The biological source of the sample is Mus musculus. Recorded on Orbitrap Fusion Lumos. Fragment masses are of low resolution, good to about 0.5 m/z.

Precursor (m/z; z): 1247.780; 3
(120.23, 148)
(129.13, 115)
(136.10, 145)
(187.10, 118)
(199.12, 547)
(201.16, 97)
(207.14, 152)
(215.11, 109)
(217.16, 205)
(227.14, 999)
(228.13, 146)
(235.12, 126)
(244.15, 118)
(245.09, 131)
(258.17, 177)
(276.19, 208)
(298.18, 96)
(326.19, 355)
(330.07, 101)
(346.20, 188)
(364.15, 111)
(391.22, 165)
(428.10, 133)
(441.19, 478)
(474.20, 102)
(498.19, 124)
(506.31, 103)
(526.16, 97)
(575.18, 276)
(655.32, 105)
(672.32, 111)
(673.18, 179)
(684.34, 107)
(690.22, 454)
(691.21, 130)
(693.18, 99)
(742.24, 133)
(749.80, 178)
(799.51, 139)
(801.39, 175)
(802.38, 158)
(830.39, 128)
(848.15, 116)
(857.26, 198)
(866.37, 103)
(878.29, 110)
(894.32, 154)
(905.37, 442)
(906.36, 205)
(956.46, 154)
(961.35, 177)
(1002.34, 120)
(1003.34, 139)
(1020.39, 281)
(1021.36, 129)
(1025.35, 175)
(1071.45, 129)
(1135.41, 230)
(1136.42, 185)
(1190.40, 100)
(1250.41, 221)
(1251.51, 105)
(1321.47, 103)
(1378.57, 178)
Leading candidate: FSEMM(ox)DHMGGDEDVDLPEVDGADDDSQDS(ph)DDEK [40%]; else FSEMMDHM(ox)GGDEDVDLPEVDGADDDSQDS(ph)DDEK [35%]; else FSEM(ox)MDHMGGDEDVDLPEVDGADDDSQDS(ph)DDEK [20%]
The fragments leave the site open.
Species: Mus musculus
Interpreted peaks under the best match:
- y1-H2O, 129.13
- a2, 207.14
- b2-H2O, 217.16
- b2, 235.12
- y2-H2O, 258.17
- y2, 276.19
- b3-H2O, 346.20
- b3, 364.15
- y3, 391.22
- y4, 506.31
- y5-H3PO4, 575.18
- y5, 673.18
- y6-H3PO4, 690.22
- y6-H3PO4 13C, 691.21
- b13^2, 749.80
- b14^2, 799.51
- a7, 866.37
- b7, 894.32
- y8-H3PO4, 905.37
- y8-H3PO4 13C, 906.36
- y8, 1003.34
- y9-H3PO4, 1020.39
- y9-H3PO4 13C, 1021.36
- b8, 1025.35
- y10-H3PO4, 1135.41
- y10-H3PO4 13C, 1136.42
- y11-H3PO4, 1250.41
- y11-H3PO4 13C, 1251.51
- y12-H3PO4 or y24-H2O^2, 1321.47
- y13-H3PO4, 1378.57